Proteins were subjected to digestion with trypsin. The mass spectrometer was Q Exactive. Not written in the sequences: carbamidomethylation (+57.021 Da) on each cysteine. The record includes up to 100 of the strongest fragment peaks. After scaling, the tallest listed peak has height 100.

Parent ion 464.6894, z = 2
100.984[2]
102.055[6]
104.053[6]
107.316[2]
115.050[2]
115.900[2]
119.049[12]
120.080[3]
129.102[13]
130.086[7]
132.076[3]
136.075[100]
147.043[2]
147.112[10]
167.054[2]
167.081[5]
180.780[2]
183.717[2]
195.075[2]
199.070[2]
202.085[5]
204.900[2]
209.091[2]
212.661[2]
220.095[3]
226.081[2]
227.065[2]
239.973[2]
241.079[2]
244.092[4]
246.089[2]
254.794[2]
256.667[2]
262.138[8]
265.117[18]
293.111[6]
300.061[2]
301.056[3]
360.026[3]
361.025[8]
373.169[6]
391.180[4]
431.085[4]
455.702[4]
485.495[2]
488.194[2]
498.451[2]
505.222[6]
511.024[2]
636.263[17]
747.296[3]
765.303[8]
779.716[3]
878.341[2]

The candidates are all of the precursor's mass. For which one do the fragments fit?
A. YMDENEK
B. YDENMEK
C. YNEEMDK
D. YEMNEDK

D; YEMNEDK. Series b and y, matched ions: 2 for A, 2 for B, 3 for C and 7 for D.

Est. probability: 0.99
Fragment annotation: Imm-E = 102.055, Imm-M = 104.053, y1-H2O = 129.102, y1-NH3 = 130.086, Imm-Y = 136.075, y1 = 147.112, int NE-H2O = 226.081, int NE = 244.092, int MN = 246.089, y2 = 262.138, a2 = 265.117, b2 = 293.111, y3-H2O = 373.169, y3 = 391.180, y4-NH3 = 488.194, y4 = 505.222, y5 = 636.263, y6-H2O = 747.296, y6 = 765.303